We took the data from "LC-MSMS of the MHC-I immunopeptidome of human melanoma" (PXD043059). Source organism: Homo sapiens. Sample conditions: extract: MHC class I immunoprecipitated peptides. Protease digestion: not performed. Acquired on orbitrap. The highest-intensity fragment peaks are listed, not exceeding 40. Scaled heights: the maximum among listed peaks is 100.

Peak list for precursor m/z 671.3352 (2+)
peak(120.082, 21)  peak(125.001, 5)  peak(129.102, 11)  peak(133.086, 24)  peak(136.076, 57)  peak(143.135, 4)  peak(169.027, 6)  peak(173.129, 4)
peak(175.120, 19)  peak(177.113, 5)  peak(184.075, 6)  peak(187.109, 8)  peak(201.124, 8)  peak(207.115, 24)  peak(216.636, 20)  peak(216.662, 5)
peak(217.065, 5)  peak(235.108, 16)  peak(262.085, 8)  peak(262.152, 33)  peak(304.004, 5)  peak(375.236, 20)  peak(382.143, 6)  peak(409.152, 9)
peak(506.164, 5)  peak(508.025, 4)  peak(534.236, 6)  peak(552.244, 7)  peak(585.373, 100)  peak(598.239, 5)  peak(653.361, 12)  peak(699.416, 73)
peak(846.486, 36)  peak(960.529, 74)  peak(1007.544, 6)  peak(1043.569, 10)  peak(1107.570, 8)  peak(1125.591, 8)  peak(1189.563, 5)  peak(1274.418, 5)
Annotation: y1 = 175.120, y2 = 262.152, y3 = 375.236, y5 = 585.373, y6 = 699.416, y7 = 846.486, y8 = 960.529, y9 = 1107.570, b2 = 235.108, b3 = 382.143, y9-CH4SO = 1043.569, a2 = 207.115, internal IS-CO = 173.129, internal IS = 201.124, internal M[Oxidation]N = 262.085, internal M[Oxidation]NF = 409.152, imm F = 120.082, imm Y = 136.076
Interpretation: YAM[Oxidation]NFNPIISR [99%]
Calculated mass: 1340.6547 Da
Cleavages seen: 8 of 10
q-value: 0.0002
Protein match: NAD(P)H dehydrogenase [quinone] 1 (NQO1, P15559)
Position in protein: 43-53
Species: Homo sapiens
Neutral mass: 1340.656 Da
Order taken from the database: Y1-A2, P7-I8